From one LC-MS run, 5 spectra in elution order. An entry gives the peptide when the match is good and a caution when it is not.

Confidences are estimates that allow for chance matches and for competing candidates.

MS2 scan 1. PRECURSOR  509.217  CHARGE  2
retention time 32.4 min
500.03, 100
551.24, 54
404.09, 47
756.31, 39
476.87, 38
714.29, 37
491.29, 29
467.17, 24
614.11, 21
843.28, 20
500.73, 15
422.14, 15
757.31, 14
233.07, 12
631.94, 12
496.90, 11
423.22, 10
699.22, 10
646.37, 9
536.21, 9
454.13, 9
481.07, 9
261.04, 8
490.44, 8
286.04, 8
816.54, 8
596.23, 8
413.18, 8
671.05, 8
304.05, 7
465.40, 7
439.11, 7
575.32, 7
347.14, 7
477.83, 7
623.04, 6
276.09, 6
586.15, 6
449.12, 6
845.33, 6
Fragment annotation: 500.03 prec-18^2 | 551.24 y5 | 404.09 y4 | 714.29 y6 | 467.17 b4 | 614.11 b5 | 843.28 b8 or y7 | 422.14 y7^2 | 286.04 b3-18 | 596.23 b5-18 | 413.18 y7-18^2 | 304.05 b3 | 439.11 a4 | 347.14 y3 | 586.15 a5 | 449.12 b4-18
Putative peptide: SSEYFGN[Deamidated]GR (favoured, 75%)

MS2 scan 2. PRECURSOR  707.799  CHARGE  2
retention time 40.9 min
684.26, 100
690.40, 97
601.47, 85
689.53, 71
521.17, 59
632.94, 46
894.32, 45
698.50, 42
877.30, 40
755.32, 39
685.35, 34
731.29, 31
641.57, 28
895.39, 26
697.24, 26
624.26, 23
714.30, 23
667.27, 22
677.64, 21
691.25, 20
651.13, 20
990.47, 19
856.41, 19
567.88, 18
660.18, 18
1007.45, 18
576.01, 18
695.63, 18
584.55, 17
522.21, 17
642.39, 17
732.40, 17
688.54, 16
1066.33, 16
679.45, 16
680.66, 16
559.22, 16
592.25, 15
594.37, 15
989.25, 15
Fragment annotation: 684.26 y5 | 521.17 y4 | 894.32 b8 | 698.50 prec-18^2 | 877.30 b8-17 | 755.32 y6 | 685.35 y5 iso1 | 731.29 b7 | 895.39 b8 iso1 | 714.30 b7-17 | 667.27 y5-17 | 990.47 b9-17 | 856.41 y7 | 660.18 b6 | 1007.45 b9 | 522.21 y4 iso1 | 732.40 b7 iso1 | 559.22 b5
Putative peptide: DNSQNTAYLQM[Oxidation]N (probable, 90%)
Elemental formula: C56H87N17O24S; Bond coverage: 5 of 11

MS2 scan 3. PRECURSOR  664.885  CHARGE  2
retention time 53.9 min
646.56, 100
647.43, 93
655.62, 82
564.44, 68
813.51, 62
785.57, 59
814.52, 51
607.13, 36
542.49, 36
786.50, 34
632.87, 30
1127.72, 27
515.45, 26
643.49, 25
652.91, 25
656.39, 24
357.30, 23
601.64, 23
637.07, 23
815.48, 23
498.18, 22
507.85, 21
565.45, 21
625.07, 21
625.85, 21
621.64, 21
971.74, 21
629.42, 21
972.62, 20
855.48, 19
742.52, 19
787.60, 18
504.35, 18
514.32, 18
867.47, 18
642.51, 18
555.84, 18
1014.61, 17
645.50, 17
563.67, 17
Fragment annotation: 655.62 prec-18^2 | 785.57 y7 | 607.13 y11^2 | 542.49 y10^2 | 786.50 y7 iso1 | 357.30 y3 | 504.35 y4
Putative peptide: DELGKPLAFPLK at M+1 (favoured, 70%)

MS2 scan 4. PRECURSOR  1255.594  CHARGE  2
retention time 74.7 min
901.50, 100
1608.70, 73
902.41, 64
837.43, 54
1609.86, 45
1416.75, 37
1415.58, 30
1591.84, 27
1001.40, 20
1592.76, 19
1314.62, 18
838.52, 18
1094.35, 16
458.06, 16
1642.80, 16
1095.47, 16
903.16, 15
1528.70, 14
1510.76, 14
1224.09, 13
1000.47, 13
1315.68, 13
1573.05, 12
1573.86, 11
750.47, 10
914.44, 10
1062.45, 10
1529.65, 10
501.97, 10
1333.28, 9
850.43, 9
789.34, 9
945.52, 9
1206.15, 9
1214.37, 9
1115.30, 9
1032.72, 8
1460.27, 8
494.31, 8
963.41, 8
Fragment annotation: 901.50 y7 | 902.41 y7 iso1 | 1416.75 y12 | 1591.84 b15-18 | 1642.80 y14 | 1510.76 b14 | 1000.47 y8 | 1315.68 y11 | 850.43 b8-18 | 494.31 y4 | 963.41 b9-18
Putative peptide: TSDSQYDALITSN[Deamidated]LVPM[Oxidation]YEAFK (favoured, 75%); or TSDSQYDALITSNLVPM[Oxidation]YEAFK at M+1 (outside chance, 10%)
The 1 Da shift has two readings: isotope or deamidation.

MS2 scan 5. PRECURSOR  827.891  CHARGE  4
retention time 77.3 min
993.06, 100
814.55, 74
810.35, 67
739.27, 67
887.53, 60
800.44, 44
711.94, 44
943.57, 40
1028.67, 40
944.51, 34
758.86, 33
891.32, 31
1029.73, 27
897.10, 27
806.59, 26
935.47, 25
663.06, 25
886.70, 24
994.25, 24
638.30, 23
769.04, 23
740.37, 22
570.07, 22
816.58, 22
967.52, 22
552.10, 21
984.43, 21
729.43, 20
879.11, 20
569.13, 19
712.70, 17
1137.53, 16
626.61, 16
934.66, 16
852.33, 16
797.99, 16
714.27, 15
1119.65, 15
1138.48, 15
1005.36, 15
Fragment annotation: 993.06 b16^2 | 739.27 y6 | 711.94 y13^2 | 943.57 b15^2 | 1028.67 b17^2 | 897.10 y16^2 | 935.47 y8-18 | 886.70 b14^2 | 638.30 y5 or b5 | 740.37 y6 iso1 | 1137.53 y10 | 852.33 y7 | 1138.48 y10 iso1
Putative peptide: FLLYTNENQDNYQELVADPSTITDSNFR at M+1 (probable, 85%)
Elemental formula: C145H215N37O52; Bond coverage: 8 of 27

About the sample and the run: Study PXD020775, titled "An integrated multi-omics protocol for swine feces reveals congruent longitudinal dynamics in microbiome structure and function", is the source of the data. The sample derives from Sus scrofa domesticus. A multi-omics pipeline (16S rRNA gene sequencing, metaproteomics, metabolomics) was developed for deep-frozen swine feces to follow the healthy fecal microbiome of three mock-infected pigs over 30 days. This dataset holds the metaproteome of one fecal sample from day 30, separated on a gel lane cut into 10 slices. Recorded for this sample: strain: German landrace; material: feces; health: healthy; time: day 30; extract: TRIzol protein extract, in-gel tryptic digest; fraction: gel slice 03. Digestion: trypsin. Note that the data were acquired on LTQ Orbitrap Velos with CID fragmentation. Low-resolution MS/MS; allow 0.5 m/z on fragment masses.